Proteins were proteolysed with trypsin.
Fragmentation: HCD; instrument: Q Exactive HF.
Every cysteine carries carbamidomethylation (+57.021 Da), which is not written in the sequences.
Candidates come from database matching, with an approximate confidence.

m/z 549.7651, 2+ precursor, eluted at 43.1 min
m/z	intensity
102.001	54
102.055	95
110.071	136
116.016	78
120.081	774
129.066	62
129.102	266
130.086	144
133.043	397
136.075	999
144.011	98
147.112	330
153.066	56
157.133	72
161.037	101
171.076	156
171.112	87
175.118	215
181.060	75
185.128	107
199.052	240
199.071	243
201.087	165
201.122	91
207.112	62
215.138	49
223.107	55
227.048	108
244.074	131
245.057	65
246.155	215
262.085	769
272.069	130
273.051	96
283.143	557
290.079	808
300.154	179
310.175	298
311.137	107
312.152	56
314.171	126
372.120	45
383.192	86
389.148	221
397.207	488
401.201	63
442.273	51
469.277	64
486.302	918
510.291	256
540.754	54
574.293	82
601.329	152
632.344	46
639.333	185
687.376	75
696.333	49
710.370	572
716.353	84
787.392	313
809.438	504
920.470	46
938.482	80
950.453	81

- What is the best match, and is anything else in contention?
  CEVAEISYK
Posterior probability: 0.90
Next best: none

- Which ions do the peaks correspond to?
  * 102.055 = E immonium
* 129.102 = y1-H2O
* 130.086 = y1-NH3
* 133.043 = a1
* 136.075 = Y immonium
* 147.112 = y1
* 171.112 = int(VA)
* 201.087 = int(AE)
* 201.122 = int(IS)
* 262.085 = a2
* 272.069 = b2-H2O
* 290.079 = b2
* 300.154 = int(EVA)
* 310.175 = y2
* 314.171 = int(AEI)
* 389.148 = b3
* 397.207 = y3
* 401.201 = int(AEIS)
* 510.291 = y4
* 540.754 = precursor-H2O 2+
* 639.333 = y5
* 710.370 = y6
* 809.438 = y7
* 920.470 = y8-H2O
* 938.482 = y8

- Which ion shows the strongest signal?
  Ion: Y immonium. m/z: 136.075. Corresponds to the immonium ion of tyrosine.